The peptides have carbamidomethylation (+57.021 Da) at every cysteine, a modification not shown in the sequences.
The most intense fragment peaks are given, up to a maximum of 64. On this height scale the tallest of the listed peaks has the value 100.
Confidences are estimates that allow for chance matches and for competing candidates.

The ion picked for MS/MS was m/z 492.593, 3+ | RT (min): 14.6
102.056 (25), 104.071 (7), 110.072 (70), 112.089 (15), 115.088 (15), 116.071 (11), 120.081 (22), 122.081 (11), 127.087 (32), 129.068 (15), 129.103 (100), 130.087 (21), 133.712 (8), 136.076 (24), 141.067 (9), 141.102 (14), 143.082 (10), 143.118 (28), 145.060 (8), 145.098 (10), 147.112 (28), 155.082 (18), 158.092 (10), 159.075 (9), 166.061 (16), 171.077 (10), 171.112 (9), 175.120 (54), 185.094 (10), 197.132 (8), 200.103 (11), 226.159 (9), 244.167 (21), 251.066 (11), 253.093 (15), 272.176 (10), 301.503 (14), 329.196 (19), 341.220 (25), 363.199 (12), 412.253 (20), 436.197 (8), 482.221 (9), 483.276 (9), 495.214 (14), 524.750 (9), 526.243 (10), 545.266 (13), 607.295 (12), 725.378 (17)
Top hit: [Formyl]-HSLEQKPTDAPPK (strong, 85%); something unlisted (very weak, 15%)
PTMs: formylation on the N-terminus
Explained intensity: 45%
Bonds covered: 8 of 12
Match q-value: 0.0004
Peak labels: {"imm. E": 102.06, "imm. H": 110.07, "y1-H2O": 129.10, "y1-NH3": 130.09, "y1": 147.11, "b1": 166.06, "y3^2": 171.11, "y2": 244.17, "b2": 253.09, "y3": 341.22, "y7^2": 363.20, "y4": 412.25, "internal PTDAP": 482.22, "b4": 495.21, "y7": 725.38}

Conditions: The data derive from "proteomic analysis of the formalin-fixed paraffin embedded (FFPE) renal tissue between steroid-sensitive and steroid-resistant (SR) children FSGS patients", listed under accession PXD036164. Origin (species): Homo sapiens. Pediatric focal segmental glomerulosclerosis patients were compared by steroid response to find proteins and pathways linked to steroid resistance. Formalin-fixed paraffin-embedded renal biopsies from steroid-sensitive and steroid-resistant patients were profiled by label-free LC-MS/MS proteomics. FFPE sections deparaffinized (xylene, ethanol series), lysed/reduced/alkylated at 99°C, trypsin digested, C18 desalted; EASY-nLC 1200 C18 75 min gradient on Q Exactive HF-X, DDA, HCD. Digestion was done with trypsin. Ion dissociation was performed by HCD.